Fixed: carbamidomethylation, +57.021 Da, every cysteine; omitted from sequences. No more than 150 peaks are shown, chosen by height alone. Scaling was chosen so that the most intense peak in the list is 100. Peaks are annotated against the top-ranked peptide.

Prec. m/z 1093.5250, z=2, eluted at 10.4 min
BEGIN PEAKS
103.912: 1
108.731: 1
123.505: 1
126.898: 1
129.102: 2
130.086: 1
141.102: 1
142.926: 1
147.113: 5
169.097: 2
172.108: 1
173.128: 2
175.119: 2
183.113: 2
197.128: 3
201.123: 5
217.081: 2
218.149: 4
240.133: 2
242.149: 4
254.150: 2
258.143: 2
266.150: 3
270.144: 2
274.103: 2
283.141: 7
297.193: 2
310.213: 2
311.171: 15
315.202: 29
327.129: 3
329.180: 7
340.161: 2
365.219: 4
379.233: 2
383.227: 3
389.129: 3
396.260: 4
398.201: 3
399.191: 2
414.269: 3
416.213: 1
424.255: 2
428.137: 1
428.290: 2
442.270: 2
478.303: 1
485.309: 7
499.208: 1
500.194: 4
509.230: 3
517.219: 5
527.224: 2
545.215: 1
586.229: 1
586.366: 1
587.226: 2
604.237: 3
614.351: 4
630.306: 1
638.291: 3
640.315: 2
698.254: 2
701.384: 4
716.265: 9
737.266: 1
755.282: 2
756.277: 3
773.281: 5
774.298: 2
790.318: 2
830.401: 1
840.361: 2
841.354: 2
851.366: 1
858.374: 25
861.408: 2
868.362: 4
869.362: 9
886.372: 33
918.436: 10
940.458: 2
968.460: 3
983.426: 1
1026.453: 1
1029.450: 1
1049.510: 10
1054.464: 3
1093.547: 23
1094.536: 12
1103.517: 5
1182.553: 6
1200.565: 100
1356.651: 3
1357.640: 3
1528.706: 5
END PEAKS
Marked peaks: 147.113 (y1+) | 218.149 (y2+) | 315.202 (y3+) | 428.290 (y4+) | 485.309 (y5+) | 614.351 (y6+) | 701.384 (y7+) | 861.408 (y8+) | 918.436 (y9+) | 1103.517 (y11+) | 1200.565 (y12+) | 1356.651 (y14+) | 1528.706 (y16+) | 242.149 (b3+) | 329.180 (b4+) | 442.270 (b5+) | 830.401 (b9+) | 129.102 (y1-H2O+) | 130.086 (y1-NH3+) | 201.123 (y2-NH3+) | 297.193 (y3-H2O+) | 1029.450 (y10-NH3+) | 1182.553 (y12-H2O+) | 1049.510 (y22-NH3++) | 311.171 (b4-H2O+) | 424.255 (b5-H2O+) | 968.460 (b11-H2O+) | 414.269 (a5+) | 141.102 (internal PA-CO) | 169.097 (internal PA) | 197.128 (internal VP) | 217.081 (internal SE) | 240.133 (internal GLS-H2O) | 254.150 (internal GVP) | 258.143 (internal GLS) | 274.103 (internal SEG) | 283.141 (internal PGQ) | 340.161 (internal PGQG) | 389.129 (internal SEGD) | 500.194 (internal PGQGC) | 587.226 (internal PGQGCS)
Match: AGLSLSEGDGVPGQGCSEGLPAK
P(correct): 99%
Calculated mass: 2185.0321 Da
Mass error: +1.5 ppm
Matched intensity: 56%
Observed mass: 2185.035 Da

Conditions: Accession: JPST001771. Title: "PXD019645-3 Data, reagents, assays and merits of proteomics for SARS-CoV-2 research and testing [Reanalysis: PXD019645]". Conditions of this sample: material: cells. The protein sample was treated with trypsin for digestion. Acquisition was done on Orbitrap Fusion Lumos.